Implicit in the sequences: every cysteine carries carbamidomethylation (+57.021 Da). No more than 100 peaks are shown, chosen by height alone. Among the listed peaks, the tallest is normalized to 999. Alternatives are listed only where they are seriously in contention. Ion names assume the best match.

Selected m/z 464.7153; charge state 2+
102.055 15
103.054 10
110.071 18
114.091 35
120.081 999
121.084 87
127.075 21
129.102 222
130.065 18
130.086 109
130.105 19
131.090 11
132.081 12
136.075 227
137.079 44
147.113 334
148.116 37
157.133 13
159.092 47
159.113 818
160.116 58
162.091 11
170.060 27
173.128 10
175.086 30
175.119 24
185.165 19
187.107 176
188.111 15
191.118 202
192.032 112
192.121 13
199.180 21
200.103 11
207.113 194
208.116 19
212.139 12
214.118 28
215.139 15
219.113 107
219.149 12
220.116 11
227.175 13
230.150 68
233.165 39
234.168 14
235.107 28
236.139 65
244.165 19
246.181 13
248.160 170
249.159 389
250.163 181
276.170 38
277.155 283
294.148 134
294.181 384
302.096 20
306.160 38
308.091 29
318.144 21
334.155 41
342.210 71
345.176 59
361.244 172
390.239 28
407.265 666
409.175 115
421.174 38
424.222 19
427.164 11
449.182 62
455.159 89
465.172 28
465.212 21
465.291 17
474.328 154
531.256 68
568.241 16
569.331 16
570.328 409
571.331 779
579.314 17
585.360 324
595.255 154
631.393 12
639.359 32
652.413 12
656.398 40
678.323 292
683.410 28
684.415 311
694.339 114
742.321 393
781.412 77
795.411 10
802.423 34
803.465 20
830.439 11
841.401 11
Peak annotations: 120.081 (F immonium) | 159.113 (a2) | 742.321 (y5) | 147.113 (y1) | 678.323 (y5-CH4SO) | 129.102 (y1-H2O) | 187.107 (b2) | 595.255 (y4) | 294.148 (y2) | 409.175 (y3) | 130.086 (y1-NH3) | 121.084 (F immonium 13C) | 531.256 (y4-CH4SO) | 230.150 (y2-CH4SO) | 449.182 (int FWD) | 345.176 (y3-CH4SO) | 160.116 (a2 13C) | 159.092 (W immonium) | 148.116 (y1 13C) | 130.105 (y1-H2O 13C) | 188.111 (b2 13C) | 131.090 (y1-NH3 13C)
Putative peptide: SVFWDM[Oxidation]K
ID confidence: 99%
Could also be: -
Error: +0.0 ppm
Bond coverage: 5 of 6

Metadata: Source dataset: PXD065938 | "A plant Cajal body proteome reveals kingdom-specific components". Sample origin: Nicotiana benthamiana. The protease used was trypsin. These are deconvoluted peaks, so an ion of higher charge, the precursor included, can appear at its 1+ m/z.